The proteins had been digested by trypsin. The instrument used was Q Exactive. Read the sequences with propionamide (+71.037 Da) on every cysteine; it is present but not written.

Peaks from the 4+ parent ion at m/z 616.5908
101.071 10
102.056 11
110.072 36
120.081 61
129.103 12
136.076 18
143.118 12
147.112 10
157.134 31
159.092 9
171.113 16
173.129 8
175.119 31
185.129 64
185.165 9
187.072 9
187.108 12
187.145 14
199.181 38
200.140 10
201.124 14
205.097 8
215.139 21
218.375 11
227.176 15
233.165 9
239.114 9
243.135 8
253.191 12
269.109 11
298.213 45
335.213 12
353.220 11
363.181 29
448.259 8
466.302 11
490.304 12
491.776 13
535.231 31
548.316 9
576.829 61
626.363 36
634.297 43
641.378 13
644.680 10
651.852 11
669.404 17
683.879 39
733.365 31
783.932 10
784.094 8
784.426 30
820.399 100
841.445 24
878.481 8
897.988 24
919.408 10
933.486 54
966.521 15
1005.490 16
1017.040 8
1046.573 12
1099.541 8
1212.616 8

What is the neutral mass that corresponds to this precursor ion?
The value is 2462.334 Da, the product of (m/z − 1.00728) and 4.

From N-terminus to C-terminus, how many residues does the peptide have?
Number of residues: 22.

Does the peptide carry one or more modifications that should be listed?
No, there is none to report.

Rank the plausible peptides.
IGFITHIDTVDVGLSPEIRPQR, 99%

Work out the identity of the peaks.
[(576.83, "y10^2"), (120.08, "imm. F"), (683.88, "y12^2"), (110.07, "imm. H"), (626.36, "y11^2"), (175.12, "y1"), (841.45, "y15^2"), (897.99, "y16^2"), (669.40, "y5"), (171.11, "b2"), (966.52, "y17^2"), (491.78, "y8^2"), (335.21, "y5^2"), (143.12, "a2"), (102.06, "imm. E"), (783.93, "y14^2"), (644.68, "y17^3"), (101.07, "imm. Q"), (548.32, "y9^2"), (878.48, "y7-17"), (448.26, "y7^2"), (784.09, "y21^3"), (1212.62, "b11"), (1017.04, "y18^2")]
Looks chimeric with: LAIISVVGDGMR, charge 2, m/z 615.85; its peaks: b2 185.13, b3 298.21, y3 363.18, y5 535.23, y6 634.30, y7 733.37, y8 820.40, y9 933.49, y10 1046.57